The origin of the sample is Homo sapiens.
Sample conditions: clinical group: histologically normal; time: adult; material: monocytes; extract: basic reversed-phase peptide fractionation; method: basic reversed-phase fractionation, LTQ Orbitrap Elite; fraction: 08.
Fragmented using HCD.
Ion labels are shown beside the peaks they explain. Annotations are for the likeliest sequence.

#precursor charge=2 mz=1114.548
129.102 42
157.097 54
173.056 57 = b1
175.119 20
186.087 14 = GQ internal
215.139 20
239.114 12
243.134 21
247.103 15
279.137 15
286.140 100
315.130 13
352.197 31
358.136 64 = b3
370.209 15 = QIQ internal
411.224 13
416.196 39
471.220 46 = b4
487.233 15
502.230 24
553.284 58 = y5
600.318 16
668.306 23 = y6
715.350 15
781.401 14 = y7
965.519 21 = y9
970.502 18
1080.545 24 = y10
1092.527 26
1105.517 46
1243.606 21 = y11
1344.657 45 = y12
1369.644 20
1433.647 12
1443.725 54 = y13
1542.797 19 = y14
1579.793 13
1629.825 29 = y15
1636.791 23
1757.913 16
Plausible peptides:
1. (+43.01)-EGQIQSVVTYDLALDSGRPH - 0.99
Calculated monoisotopic mass: 2227.0869 Da | Backbone bonds with an ion: 13 of 19 | From protein: Integrin alpha-M (ITGAM, P11215) | Location: 667-686 | Protein's organism: Homo sapiens | Precursor neutral mass: 2227.081 Da | Order not fixed by the main ion series: G2-Q3, L12-A13, S16-H20